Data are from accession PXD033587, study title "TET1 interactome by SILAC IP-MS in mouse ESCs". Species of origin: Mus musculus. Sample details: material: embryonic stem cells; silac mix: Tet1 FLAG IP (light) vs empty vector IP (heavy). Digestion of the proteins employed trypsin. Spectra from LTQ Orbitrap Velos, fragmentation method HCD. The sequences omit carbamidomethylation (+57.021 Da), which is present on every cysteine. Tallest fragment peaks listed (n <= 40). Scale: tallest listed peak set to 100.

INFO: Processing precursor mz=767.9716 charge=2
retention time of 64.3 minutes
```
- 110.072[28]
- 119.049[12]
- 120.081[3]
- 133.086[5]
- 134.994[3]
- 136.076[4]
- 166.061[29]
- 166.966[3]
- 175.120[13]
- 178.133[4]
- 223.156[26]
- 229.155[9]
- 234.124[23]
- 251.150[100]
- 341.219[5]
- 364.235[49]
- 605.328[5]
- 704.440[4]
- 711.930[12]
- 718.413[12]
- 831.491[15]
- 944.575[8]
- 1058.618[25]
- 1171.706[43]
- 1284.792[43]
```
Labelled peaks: 110.072 immonium H | 175.120 y1 | 223.156 a2 | 251.150 b2 | 341.219 ILN internal | 364.235 b3 | 605.328 y5 | 704.440 b6 | 718.413 y6 | 831.491 y7 | 944.575 y8 | 1058.618 y9 | 1171.706 y10 | 1284.792 y11
Proposed peptide: IHILNLLITSLER
Certainty: confident, 99%
Mods: none | Chemical formula: C70H123N19O19 | Error: +2.9 ppm | Matched intensity: 78% | Taxon: Mus musculus